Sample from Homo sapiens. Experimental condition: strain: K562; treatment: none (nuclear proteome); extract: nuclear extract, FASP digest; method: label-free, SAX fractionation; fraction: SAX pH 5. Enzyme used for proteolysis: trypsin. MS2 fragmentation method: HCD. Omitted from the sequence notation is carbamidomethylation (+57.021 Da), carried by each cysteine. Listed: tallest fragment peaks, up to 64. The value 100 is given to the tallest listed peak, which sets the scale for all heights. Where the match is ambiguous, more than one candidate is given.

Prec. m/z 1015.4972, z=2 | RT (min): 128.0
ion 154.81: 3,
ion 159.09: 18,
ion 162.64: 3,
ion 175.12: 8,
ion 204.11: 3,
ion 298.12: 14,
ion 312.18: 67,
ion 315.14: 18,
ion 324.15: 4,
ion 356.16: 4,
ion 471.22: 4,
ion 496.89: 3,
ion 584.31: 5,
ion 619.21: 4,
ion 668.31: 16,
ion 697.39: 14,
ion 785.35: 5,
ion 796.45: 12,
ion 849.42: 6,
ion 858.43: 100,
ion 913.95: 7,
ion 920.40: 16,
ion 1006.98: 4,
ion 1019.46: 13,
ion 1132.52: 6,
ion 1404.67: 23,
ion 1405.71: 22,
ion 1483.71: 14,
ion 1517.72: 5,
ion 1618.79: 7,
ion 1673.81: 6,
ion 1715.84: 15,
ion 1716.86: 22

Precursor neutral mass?
Subtract 1.00728 from the m/z and multiply the result by 2: 2028.980 Da.

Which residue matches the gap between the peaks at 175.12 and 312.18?
The step is 137.06; histidine (H) has residue mass 137.06 and matches it.

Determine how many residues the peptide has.
The peptide is 17 residues long.

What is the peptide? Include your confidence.
WQPPEFLLVHDSGPDHR 99%

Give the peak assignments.
| m/z | ion |
|---|---|
| 159.09 | imm W |
| 175.12 | y1 |
| 298.12 | b2-NH3 |
| 312.18 | y2 |
| 315.14 | b2 |
| 324.15 | PPE internal |
| 471.22 | PPEF internal |
| 668.31 | y6 |
| 697.39 | PPEFLL internal |
| 849.42 | y15-H2O 2+ |
| 858.43 | y15 2+ |
| 913.95 | y16-NH3 2+ |
| 920.40 | y8 |
| 1006.98 | parent-NH3 2+ |
| 1019.46 | y9 |
| 1618.79 | y14 |
| 1715.84 | y15 |

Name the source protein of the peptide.
Protein SON (SON, P18583), residues 2385 to 2401.

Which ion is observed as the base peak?
Peak at m/z 858.43, assigned y15 2+: the last 15 residues (PPEFLLVHDSGPDHR), charge 2+.

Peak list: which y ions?
y1, y2, y6, y8, y9, y14 and y15.

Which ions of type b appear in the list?
b2.